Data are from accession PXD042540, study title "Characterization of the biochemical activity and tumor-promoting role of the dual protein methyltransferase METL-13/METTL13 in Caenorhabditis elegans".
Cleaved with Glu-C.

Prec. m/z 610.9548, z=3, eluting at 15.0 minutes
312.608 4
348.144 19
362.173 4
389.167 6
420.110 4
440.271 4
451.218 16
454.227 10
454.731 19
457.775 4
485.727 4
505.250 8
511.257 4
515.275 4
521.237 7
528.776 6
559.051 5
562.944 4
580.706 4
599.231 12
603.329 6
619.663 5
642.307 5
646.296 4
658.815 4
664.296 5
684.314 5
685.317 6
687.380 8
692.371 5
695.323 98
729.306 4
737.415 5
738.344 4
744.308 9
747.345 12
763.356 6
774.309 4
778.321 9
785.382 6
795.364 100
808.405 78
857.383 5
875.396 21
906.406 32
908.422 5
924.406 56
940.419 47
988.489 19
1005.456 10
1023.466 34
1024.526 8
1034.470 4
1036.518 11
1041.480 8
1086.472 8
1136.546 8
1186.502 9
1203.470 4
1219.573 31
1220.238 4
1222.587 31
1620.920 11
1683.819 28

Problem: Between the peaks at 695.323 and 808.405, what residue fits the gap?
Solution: A gap of 113.082 fits leucine or isoleucine (L/I), residue mass 113.084.

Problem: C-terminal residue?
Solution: E (glutamate).

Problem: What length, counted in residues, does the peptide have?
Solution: 16 residues long.

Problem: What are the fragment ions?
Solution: y5 at 599.231; y7 at 795.364; y8 at 924.406; y9 at 1023.466; y10 at 1136.546; y11++ at 642.307; b6 at 695.323; b7 at 808.405; b9 at 1036.518; b14++ at 785.382; b15 at 1683.819; y8-H2O at 906.406; y9-H2O at 1005.456

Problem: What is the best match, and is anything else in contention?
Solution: HIEAPM[Oxidation]IVEPVHAENE
Chance of being right: 98%

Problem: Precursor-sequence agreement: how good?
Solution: The expected m/z is 610.9612, making the error -10.5 ppm.

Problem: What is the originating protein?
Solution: Nucleolar protein 16 (CELE_F49E2.5, A0A4V0IKJ7), residues 845 to 860.

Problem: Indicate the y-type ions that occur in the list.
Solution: y5, y7, y8, y9, y10 and y11.

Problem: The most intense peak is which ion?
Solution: The signal at m/z 795.364 is annotated y7: the last 7 residues (PVHAENE), charge 1+.